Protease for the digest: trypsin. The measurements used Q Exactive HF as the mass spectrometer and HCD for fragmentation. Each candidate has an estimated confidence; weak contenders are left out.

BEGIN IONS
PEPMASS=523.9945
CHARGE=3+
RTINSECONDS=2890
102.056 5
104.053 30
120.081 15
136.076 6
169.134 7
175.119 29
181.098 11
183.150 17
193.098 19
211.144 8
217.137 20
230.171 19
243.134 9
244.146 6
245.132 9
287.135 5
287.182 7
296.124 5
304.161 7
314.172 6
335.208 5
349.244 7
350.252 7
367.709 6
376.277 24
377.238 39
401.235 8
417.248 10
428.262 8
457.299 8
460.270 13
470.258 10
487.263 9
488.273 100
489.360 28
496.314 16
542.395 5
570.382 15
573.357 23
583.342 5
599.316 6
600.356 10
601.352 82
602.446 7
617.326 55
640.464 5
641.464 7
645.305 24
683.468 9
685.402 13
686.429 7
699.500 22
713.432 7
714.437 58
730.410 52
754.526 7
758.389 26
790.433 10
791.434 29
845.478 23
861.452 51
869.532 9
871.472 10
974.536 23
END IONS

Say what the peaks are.
immonium E 102.056
cleaved tag 230.171
y4²⁺ 350.252
y1 376.277
a3 488.273
y2 489.360
y3 602.446
b4 645.305
y4 699.500
b5 758.389
b6 871.472

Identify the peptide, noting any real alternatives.
(tmt)-DNGELLPILK(tmt)
Confidence: 99%

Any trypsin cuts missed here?
None.

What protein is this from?
Glutaredoxin-3 (Glrx3, Q9JLZ1), residues 325 to 334.